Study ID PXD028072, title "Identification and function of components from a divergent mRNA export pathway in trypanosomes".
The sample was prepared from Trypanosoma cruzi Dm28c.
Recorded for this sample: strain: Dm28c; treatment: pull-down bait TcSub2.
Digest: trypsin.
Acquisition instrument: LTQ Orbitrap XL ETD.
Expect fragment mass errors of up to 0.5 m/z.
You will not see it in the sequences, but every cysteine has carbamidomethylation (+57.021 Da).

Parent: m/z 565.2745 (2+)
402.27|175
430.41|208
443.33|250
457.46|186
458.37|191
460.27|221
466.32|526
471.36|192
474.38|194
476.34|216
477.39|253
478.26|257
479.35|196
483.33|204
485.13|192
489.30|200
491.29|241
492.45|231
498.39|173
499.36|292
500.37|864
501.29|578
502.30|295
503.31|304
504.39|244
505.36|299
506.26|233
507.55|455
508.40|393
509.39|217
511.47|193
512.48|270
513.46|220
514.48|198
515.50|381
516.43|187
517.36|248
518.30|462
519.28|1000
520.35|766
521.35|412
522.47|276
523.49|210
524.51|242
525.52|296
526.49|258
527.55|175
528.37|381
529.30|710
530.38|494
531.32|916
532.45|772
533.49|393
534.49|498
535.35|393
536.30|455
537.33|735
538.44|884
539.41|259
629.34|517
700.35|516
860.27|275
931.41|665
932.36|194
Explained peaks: 443.33 y4, 629.34 y6 +GE, 700.35 y7 +A, 860.27 y8 +C, 931.41 y9 +A, 466.32 y9^2, 430.41 b4, 483.33 b5-H2O, 402.27 a4, 932.36 y9 13C
Proposed peptide: VVACAGENGPR
Chance of being right: 99%
Mods: only the fixed ones
Monoisotopic mass: 1128.5346 Da
Precursor error: -0.1 ppm
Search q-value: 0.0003
Protein: Proteasome subunit beta (TCDM_14288, V5C017)
Location: 44-54
Organism: Trypanosoma cruzi
Precursor neutral mass: 1128.534 Da